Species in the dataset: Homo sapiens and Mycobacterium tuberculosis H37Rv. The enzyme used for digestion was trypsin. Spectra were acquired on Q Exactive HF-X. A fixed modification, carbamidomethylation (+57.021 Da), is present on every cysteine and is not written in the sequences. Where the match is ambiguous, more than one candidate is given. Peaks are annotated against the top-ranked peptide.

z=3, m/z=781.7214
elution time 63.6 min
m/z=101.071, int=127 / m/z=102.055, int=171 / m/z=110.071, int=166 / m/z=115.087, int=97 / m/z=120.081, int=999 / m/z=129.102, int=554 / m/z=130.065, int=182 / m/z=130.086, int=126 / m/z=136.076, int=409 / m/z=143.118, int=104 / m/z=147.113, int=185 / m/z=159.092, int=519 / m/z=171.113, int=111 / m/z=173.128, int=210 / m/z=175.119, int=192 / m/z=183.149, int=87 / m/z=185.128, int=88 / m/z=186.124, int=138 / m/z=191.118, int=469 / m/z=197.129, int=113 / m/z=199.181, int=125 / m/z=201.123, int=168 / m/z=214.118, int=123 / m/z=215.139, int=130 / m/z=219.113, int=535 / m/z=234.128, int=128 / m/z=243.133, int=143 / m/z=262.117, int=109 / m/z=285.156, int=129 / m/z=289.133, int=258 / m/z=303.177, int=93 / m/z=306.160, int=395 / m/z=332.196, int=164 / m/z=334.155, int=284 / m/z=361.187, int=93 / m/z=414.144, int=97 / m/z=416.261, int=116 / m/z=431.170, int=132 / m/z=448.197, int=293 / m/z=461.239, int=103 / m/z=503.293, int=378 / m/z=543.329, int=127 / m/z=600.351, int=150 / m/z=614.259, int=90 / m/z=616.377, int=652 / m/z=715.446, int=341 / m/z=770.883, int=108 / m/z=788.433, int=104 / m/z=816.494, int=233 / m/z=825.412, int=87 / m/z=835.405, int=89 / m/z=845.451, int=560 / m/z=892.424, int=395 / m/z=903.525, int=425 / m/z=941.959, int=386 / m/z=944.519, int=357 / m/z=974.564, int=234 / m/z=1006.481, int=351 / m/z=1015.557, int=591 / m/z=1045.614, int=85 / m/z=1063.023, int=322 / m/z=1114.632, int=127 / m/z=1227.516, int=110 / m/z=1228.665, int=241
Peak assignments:
mz,ion
102.055,imm E
120.081,imm F
173.128,internal TV-28
175.119,y1
185.128,internal IA
186.124,internal VN-28
191.118,a2
201.123,internal TV
214.118,internal VN
215.139,internal LE-28
219.113,b2
243.133,internal LE
303.177,y3
332.196,b3
416.261,y4
461.239,b4
503.293,y5
616.377,y6
715.446,y7
770.883,y16(2+)
816.494,y8
835.405,y17(2+)
892.424,y18(2+)
903.525,y9
941.959,y19(2+)
974.564,y10
1006.481,y20(2+)
1063.023,y21(2+)
1227.516,b11
Candidate: AFLEVNEEGSEAAASTVISIAGR + a sodium ion in place of a proton (+21.982 Da) (site open) [90%]
Protein match: Antithrombin-III (SERPINC1, P41361)
Precursor neutral mass: 2342.142 Da